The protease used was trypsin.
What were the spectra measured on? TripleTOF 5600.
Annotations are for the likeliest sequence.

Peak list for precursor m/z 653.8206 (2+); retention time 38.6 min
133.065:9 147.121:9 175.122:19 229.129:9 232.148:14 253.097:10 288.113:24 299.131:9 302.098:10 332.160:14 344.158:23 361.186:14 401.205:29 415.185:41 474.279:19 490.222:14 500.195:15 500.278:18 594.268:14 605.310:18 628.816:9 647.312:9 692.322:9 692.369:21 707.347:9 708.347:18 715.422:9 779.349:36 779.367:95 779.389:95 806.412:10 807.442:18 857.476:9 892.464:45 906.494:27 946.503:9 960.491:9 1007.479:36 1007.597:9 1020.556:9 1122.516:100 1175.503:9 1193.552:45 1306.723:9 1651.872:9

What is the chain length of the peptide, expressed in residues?
Length: 12 residues.

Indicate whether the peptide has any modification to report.
Nope.

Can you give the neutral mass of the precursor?
With 1.00728 as the proton mass, (m/z − 1.00728) × 2 = 1305.627 Da.

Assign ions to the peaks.
175.122	y1
361.186	y3
474.279	y4
605.310	y5
779.367	y7
892.464	y8
1007.479	y9
1122.516	y10
1193.552	y11
415.185	b4
344.158	y3-NH3
302.098	internal ADD
332.160	internal SMI

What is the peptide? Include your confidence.
1. LADDISSMIADR - very strong, 99%

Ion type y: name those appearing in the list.
y1, y3, y4, y5, y7, y8, y9, y10 and y11.

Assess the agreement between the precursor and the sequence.
The computed m/z is 653.8190; the error is therefore +2.4 ppm.